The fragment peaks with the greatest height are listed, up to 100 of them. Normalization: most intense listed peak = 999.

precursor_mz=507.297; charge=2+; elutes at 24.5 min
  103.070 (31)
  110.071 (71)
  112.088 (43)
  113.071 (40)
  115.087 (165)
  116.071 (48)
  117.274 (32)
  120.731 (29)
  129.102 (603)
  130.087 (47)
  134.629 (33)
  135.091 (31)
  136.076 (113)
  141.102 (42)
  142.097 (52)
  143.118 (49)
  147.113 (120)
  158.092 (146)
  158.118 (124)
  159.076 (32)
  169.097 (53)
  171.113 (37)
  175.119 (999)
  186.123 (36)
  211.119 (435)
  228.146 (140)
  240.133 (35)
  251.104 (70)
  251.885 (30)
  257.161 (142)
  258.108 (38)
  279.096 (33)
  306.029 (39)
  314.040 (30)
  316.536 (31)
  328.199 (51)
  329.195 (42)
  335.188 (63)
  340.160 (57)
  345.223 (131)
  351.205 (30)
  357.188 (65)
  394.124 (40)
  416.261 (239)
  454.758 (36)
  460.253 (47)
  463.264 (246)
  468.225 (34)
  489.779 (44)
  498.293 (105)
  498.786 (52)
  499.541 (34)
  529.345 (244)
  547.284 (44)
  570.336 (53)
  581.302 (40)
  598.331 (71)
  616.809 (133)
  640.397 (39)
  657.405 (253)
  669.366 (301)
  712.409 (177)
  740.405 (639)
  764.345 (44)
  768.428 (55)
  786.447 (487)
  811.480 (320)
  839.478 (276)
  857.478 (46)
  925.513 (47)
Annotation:
175.12,y1+ +R
345.22,y3+ +AV
416.26,y4+ +A
529.35,y5+ +L
657.41,y6+ +Q
786.45,y7+ +E
228.15,b2+ +AR
357.19,b3+ +E
598.33,b5+ +QL
669.37,b6+ +A
335.19,b6++
740.41,b7+ +A
839.48,b8+ +V
158.09,y1-NH3+
257.16,y2-NH3+
328.20,y3-NH3+
925.51,y8-NH3+
463.26,y8-NH3++
211.12,b2-NH3+
340.16,b3-NH3+
468.23,b4-NH3+
581.30,b5-NH3+
329.20,a3+
570.34,a5+
712.41,a7+
811.48,a8+
498.29,p-H2O++
498.79,p-NH3++
143.12,internal-AV-CO
171.11,internal-AV
258.11,internal-EQ
112.09,imm R-NH3
Interpretation: AREQLAAVR
Posterior probability: 99%
PTMs: none
Formula: C42H76N16O13
Share of listed intensity explained: 70%
Backbone bonds with an ion: 7 of 8
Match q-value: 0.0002
Protein: UBX domain-containing protein 1 (UBXN1, Q04323)
Location: 232-240
Species: Homo sapiens
Measured neutral mass: 1012.579 Da
Residues the ladder does not order: A1-R2

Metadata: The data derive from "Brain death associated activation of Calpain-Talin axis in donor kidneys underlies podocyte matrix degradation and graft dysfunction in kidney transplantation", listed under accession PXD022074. The analysed material came from Homo sapiens. The study asks whether proteolytic degradation of podocyte cytoskeletal proteins in kidneys donated after brain death relates to post-transplant graft dysfunction. Pooled donor kidney biopsies from suboptimal and good outcome groups were separated by SDS-PAGE, and gel lanes were cut into slices for protein topography and migration analysis (PROTOMAP). Each pool was run in two aliquot lanes. Biopsies homogenised in RIPA with inhibitors; pools of five per outcome separated by SDS-PAGE, lanes cut into horizontal slices, in-gel reduction, alkylation and trypsin digestion; nano-UHPLC-MS/MS on Q Exactive HF, label-free. Conditions of this sample: run type: fraction series; material: kidney cortex biopsy, pooled; fraction: gel slice 16. Protease: trypsin. What were the spectra measured on? Q Exactive HF.